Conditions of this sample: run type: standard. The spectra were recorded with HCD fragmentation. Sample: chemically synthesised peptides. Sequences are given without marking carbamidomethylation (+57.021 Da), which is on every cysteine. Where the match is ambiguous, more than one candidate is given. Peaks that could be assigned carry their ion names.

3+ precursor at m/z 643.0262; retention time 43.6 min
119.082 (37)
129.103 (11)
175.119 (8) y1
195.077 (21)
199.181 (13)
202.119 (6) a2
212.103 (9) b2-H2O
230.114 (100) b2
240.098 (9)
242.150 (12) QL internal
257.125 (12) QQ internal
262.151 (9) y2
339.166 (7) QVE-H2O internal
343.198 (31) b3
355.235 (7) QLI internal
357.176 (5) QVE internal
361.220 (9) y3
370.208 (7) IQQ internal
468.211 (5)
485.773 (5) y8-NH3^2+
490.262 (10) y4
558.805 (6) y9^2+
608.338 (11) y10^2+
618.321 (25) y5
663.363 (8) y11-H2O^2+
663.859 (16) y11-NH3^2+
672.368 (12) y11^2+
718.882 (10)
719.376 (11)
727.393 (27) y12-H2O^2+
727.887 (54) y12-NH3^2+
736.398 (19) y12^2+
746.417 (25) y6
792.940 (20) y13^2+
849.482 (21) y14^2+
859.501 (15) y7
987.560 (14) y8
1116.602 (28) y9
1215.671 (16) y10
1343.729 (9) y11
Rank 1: TQLIQQVEQLKQEVSR, probability 99%
Modified residues: none; Molecular formula: C82H143N25O28; Precursor error: +1.7 ppm; Explained intensity: 83%